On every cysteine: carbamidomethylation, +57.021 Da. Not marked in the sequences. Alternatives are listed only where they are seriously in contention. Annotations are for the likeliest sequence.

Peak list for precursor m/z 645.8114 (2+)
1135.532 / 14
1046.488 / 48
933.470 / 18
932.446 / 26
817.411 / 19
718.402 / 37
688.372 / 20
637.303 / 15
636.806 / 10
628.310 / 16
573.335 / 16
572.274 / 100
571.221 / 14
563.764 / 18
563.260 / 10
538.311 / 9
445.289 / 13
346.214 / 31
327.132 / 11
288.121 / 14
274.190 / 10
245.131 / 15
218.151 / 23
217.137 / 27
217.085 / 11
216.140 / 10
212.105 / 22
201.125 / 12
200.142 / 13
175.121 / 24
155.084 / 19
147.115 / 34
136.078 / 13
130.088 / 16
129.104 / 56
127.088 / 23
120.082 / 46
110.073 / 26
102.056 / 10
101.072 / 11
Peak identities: 101.072 Q immonium; 102.056 E immonium; 120.082 F immonium; 129.104 y1-H2O; 130.088 y1-NH3; 147.115 y1; 200.142 y2-H2O; 201.125 y2-NH3; 212.105 PN internal; 217.137 a2; 218.151 y2; 245.131 b2; 327.132 PND internal; 346.214 y4; 445.289 y5; 563.260 y11-H2O++; 563.764 y11-NH3++; 572.274 y11++; 573.335 y6; 636.806 precursor-H2O++; 637.303 precursor-NH3++; 688.372 y7; 817.411 y8; 932.446 y9; 1046.488 y10
Likeliest peptide: FPNDEDQVGAAK
Conf.: 99%
Formula: C55H83N15O21
Intensity explained: 71%
Cleavages seen: 10 of 11
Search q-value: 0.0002
Protein: Prolyl 4-hydroxylase subunit alpha-1 (P4HA1, P13674)
Protein positions: 121-132
Observed mass: 1289.608 Da
Cleavage: one end was not made by the enzyme
Stretches of unproven order: G9-A10

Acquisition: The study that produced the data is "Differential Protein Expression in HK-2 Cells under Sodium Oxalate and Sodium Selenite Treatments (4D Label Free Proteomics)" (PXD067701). Sample source (organism): Homo sapiens. The sample: strain: HK-2; material: cells. Proteolysis: trypsin. Run on Q Exactive, fragmented with HCD.